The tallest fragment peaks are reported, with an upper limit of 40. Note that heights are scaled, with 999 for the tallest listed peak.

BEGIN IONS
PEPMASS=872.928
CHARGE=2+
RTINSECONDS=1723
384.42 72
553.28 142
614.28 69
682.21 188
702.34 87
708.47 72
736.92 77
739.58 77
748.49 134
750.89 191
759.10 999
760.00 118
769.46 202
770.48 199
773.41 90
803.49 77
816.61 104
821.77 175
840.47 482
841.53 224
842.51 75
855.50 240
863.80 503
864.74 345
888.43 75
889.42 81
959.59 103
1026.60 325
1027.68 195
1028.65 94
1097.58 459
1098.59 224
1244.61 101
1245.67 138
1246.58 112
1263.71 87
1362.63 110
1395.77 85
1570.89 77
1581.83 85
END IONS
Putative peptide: LDTGNFAWASEAVAHR (confidence 0.99)
Modifications: none; Chemical formula: C77H113N23O24; Calculated monoisotopic mass: 1743.8329 Da; Taxon: Leishmania infantum; Measured neutral mass: 1743.841 Da
Ion assignments:
553.28,y5+
702.34,b7-NH3+
708.47,y13++
759.10,y14++
769.46,y7+
816.61,y15++
840.47,y8+
841.53,y8+ isotope
863.80,p-H2O++
888.43,b8-NH3+
1026.60,y9+
1027.68,y9+ isotope
1097.58,y10+
1098.59,y10+ isotope
1244.61,y11+
1245.67,b12-H2O+
1263.71,b12+
1362.63,b13+
1570.89,b15+

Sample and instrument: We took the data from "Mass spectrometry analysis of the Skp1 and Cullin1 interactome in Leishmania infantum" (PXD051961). Material from Leishmania infantum was analysed. Recorded for this sample: material: promastigote cells; genotype: 3xmyc-mCherry::SKP1 tagged; treatment: anti-myc pull-down, bait SKP1; extract: anti-myc immunoprecipitate, on-bead tryptic digest. Proteins were subjected to digestion with trypsin. MS/MS on LTQ Orbitrap Velos, fragmentation by CID. The fragment scans are low resolution (about ±0.5 m/z).